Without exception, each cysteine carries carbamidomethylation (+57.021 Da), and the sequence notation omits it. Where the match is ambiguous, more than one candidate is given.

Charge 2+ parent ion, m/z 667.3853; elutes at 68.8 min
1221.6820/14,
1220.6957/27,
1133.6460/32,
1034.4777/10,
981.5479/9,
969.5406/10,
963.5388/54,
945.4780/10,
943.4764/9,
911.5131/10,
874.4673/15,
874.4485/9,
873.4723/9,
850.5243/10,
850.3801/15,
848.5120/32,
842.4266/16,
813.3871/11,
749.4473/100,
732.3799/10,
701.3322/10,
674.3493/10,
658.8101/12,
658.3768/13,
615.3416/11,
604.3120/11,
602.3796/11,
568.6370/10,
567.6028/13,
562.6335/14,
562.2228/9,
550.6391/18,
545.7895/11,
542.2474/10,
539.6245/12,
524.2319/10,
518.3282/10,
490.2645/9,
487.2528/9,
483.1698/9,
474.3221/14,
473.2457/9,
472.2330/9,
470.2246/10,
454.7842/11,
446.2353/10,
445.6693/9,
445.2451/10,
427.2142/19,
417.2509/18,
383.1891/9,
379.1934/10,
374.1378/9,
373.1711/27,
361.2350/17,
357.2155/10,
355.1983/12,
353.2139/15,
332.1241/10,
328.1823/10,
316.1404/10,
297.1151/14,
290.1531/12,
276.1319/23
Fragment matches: 328.1823 = internal LDV; 353.2139 = b4-H2O; 474.3221 = y4; 602.3796 = y5; 658.3768 = parent-H2O++; 732.3799 = b7; 749.4473 = y6; 842.4266 = b8-H2O; 848.5120 = y7; 963.5388 = y8; 1133.6460 = y10
Plausible peptides:
* ISGLDVFQITLK (secure, 99%)
Mods: none; Calculated mass: 1332.7653 Da; Peptide ends: one end was not made by the enzyme; Order not fixed by the main ion series: I1-S2, G3-L4, I9-K12

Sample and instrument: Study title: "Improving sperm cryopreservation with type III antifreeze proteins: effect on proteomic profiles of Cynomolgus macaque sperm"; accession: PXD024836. Experimental condition: organism: Macaca fascicularis; material: sperm. The proteins had been digested by trypsin. The spectra were recorded on timsTOF Pro.